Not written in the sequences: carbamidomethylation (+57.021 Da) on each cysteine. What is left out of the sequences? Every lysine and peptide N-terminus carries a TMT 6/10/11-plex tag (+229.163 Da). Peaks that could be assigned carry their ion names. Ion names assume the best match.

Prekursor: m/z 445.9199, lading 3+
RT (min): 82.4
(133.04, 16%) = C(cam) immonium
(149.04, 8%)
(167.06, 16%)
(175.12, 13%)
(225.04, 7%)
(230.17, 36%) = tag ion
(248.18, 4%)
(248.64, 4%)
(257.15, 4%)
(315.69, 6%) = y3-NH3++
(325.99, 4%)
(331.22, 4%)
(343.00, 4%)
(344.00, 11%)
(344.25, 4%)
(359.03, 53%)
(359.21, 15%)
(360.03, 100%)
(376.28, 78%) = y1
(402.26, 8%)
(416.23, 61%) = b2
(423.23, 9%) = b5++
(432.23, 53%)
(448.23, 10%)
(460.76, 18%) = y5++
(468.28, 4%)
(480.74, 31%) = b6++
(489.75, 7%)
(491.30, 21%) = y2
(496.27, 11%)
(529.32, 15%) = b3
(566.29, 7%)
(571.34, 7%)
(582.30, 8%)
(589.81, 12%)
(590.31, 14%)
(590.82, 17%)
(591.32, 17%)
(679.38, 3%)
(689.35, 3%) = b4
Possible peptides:
1. ADLCRDK (high)
Monoisotopic mass: 1334.7382 Da; Mass error: -0.3 ppm; Share of listed intensity explained: 41%; Cleavages seen: 5 of 6; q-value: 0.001; From protein: Microfibrillar-associated protein 2 (MFAP2, P55001); Location: 150-156; Protein's organism: Homo sapiens; Stretches of unproven order: A1-D2

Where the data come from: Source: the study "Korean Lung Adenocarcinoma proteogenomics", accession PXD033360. The sample originates from Homo sapiens. Experimental condition: material: lung tissue; clinical group: never-smoker lung adenocarcinoma without EGFR or ALK alteration; extract: tryptic peptides, high-pH reversed-phase fraction, global proteome; fraction: 10. Enzyme used for proteolysis: trypsin. The instrument was Q Exactive, and the fragmentation method was HCD.